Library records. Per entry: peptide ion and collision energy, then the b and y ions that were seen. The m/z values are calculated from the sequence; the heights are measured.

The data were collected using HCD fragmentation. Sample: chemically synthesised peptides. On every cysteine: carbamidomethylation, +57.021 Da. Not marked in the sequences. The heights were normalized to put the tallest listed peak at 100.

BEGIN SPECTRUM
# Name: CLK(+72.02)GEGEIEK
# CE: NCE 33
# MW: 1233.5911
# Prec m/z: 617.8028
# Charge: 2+
#	ProductMz	relative abundance (%)	annotation
1	147.1128	37	y1+
2	276.1554	23	y2+
3	389.2395	14	y3+
4	531.2595	29	b4+
5	575.3035	29	y5+
6	704.3461	10	y6+
7	761.3676	100	y7+
8	961.4836	91	y8+
9	1074.5677	7	y9+
END SPECTRUM

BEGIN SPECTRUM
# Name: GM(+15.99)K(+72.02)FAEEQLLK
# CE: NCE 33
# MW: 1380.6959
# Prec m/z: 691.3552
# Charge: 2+
#	ProductMz	relative abundance (%)	annotation
1	147.1128	33	y1+
2	205.0641	25	b2+
3	260.1969	24	y2+
4	373.2809	16	y3+
5	405.1802	55	b3+
6	501.3395	18	y4+
7	552.2487	3	b4+
8	589.3268	10	y9++
9	630.3821	22	y5+
10	759.4247	28	y6+
11	830.4618	93	y7+
12	977.5302	100	y8+
13	1177.6464	64	y9+
END SPECTRUM

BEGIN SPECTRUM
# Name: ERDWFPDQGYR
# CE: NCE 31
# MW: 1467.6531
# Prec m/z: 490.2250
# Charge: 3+
#	ProductMz	relative abundance (%)	annotation
1	175.1190	30	y1+
2	286.1510	7	b2+
3	294.1323	2	b4++
4	338.1823	3	y2+
5	367.6665	7	b5++
6	368.1747	40	y6++
7	395.2037	19	y3+
8	401.1779	24	b3+
9	416.1928	1	b6++
10	441.7089	2	y7++
11	523.2623	54	y4+
12	534.7485	2	y8++
13	587.2573	39	b4+
14	638.2892	37	y5+
15	670.3126	2	y10++
16	734.3256	47	b5+
17	735.3420	100	y6+
18	831.3784	1	b6+
END SPECTRUM

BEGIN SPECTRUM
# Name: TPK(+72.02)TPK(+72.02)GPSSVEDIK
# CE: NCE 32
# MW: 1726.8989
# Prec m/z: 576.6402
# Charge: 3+
#	ProductMz	relative abundance (%)	annotation
1	147.1128	55	y1+
2	199.1077	12	b2+
3	260.1969	77	y2+
4	299.1658	21	b5++
5	375.2238	9	y3+
6	389.2031	8	y7++
7	399.2238	28	b3+
8	427.7345	4	b7++
9	437.7295	38	y8++
10	476.2609	18	b8++
11	500.2715	100	b4+
12	504.2664	14	y4+
13	614.8246	10	y11++
14	665.3484	4	y12++
15	690.3668	35	y6+
16	777.3989	40	y7+
17	791.4039	3	b14++
18	797.4404	20	b6+
19	854.4618	17	b7+
20	874.4517	28	y8+
21	931.4731	44	y9+
22	1038.5466	1	b9+
23	1131.5892	1	y10+
END SPECTRUM

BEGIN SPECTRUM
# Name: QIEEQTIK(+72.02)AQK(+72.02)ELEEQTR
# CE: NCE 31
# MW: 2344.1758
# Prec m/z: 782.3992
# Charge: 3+
#	ProductMz	relative abundance (%)	annotation
1	175.1190	46	y1+
2	242.1499	25	b2+
3	276.1666	27	y2+
4	371.1925	12	b3+
5	404.2252	23	y3+
6	500.2351	18	b4+
7	521.7744	14	b8++
8	533.2678	63	y4+
9	552.7802	18	y8++
10	557.2930	4	b9++
11	616.8095	11	y9++
12	621.3223	1	b10++
13	628.2937	18	b5+
14	662.3104	77	y5+
15	729.3414	36	b6+
16	775.3945	100	y6+
17	842.4254	18	b7+
18	859.4520	15	y13++
19	904.4371	86	y7+
20	923.4813	2	y14++
21	971.4862	7	b15++
22	1042.5415	8	b8+
23	1104.5531	45	y8+
24	1113.5786	9	b9+
25	1232.6117	29	y9+
26	1241.6372	7	b10+
27	1303.6488	51	y10+
28	1503.7649	10	y11+
29	1717.8967	3	y13+
END SPECTRUM

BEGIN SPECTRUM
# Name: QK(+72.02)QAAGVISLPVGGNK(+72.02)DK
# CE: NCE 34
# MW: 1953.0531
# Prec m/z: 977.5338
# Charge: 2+
#	ProductMz	relative abundance (%)	annotation
1	147.1128	19	y1+
2	329.1819	33	b2+
3	457.2405	11	b3+
4	462.2558	14	y3+
5	633.3203	12	y5+
6	690.3417	32	y6+
7	886.4629	100	y8+
8	1086.5790	24	y10+
9	1199.6631	13	y11+
10	1355.7529	11	y13+
END SPECTRUM

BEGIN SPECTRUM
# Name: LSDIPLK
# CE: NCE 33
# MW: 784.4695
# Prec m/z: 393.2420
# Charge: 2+
#	ProductMz	relative abundance (%)	annotation
1	147.1128	83	y1+
2	201.1234	6	b2+
3	260.1969	100	y2+
4	293.1840	9	y5++
5	316.1503	3	b3+
6	357.2496	1	y3+
7	429.2344	1	b4+
8	526.2871	63	b5+
9	585.3607	74	y5+
10	639.3712	1	b6+
END SPECTRUM

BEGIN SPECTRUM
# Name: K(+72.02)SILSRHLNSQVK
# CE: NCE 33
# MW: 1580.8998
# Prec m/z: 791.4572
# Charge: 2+
#	ProductMz	relative abundance (%)	annotation
1	147.1128	66	y1+
2	288.1554	47	b2+
3	374.2398	100	y3+
4	379.2320	2	b6++
5	401.2395	88	b3+
6	461.2718	3	y4+
7	514.3235	37	b4+
8	534.7991	14	y9++
9	601.3555	5	b5+
10	825.4577	43	y7+
11	1068.5908	94	y9+
12	1181.6749	38	y10+
END SPECTRUM

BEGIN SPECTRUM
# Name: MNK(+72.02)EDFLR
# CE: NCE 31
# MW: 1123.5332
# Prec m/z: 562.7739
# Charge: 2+
#	ProductMz	relative abundance (%)	annotation
1	175.1190	73	y1+
2	246.0907	30	b2+
3	288.2030	24	y2+
4	435.2714	55	y3+
5	440.2322	13	y6++
6	446.2068	10	b3+
7	497.2536	6	y7++
8	550.2984	62	y4+
9	575.2494	4	b4+
10	679.3409	96	y5+
11	837.3447	1	b6+
12	879.4570	100	y6+
13	993.5000	56	y7+
END SPECTRUM

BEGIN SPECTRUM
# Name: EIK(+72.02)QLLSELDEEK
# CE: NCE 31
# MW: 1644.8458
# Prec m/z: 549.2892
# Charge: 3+
#	ProductMz	relative abundance (%)	annotation
1	147.1128	30	y1+
2	243.1339	3	b2+
3	276.1554	16	y2+
4	286.1579	1	b4++
5	399.2420	4	b6++
6	405.1980	7	y3+
7	443.2500	27	b3+
8	520.2249	32	y4+
9	571.3086	25	b4+
10	633.3090	40	y5+
11	684.3926	46	b5+
12	685.8561	3	b11++
13	762.3516	19	y6+
14	849.3836	100	y7+
15	962.4677	12	y8+
16	1203.6104	1	y10+
17	1241.6624	2	b10+
END SPECTRUM

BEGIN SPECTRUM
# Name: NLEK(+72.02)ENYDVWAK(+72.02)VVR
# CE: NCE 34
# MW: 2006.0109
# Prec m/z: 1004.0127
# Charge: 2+
#	ProductMz	relative abundance (%)	annotation
1	175.1190	100	y1+
2	228.1343	70	b2+
3	274.1874	30	y2+
4	357.1768	42	b3+
5	373.2558	22	y3+
6	644.4090	36	y5+
7	830.4883	64	y6+
8	929.5567	32	y7+
9	1044.5836	35	y8+
10	1207.6470	18	y9+
11	1321.6899	27	y10+
12	1450.7325	26	y11+
END SPECTRUM

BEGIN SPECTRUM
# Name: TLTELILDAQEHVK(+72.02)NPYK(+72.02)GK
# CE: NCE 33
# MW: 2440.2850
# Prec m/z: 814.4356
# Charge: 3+
#	ProductMz	relative abundance (%)	annotation
1	147.1128	22	y1+
2	204.1343	36	y2+
3	215.1390	100	b2+
4	316.1867	18	b3+
5	404.2504	51	y3+
6	445.2293	15	b4+
7	558.3134	11	b5+
8	567.3137	10	y4+
9	607.8300	10	y9++
10	664.3665	60	y5+
11	671.3974	4	b6+
12	672.3513	4	y10++
13	736.3806	6	y11++
14	771.8992	25	y12++
15	778.4094	31	y6+
16	829.4127	34	y13++
17	885.9547	65	y14++
18	942.4967	39	y15++
19	978.5255	38	y7+
20	999.0388	26	y16++
21	1077.5939	26	y8+
22	1114.0839	17	y18++
23	1119.5863	3	b18++
24	1214.6528	33	y9+
25	1343.6954	13	y10+
26	1542.7911	6	y12+
27	1657.8180	7	y13+
28	1770.9021	8	y14+
END SPECTRUM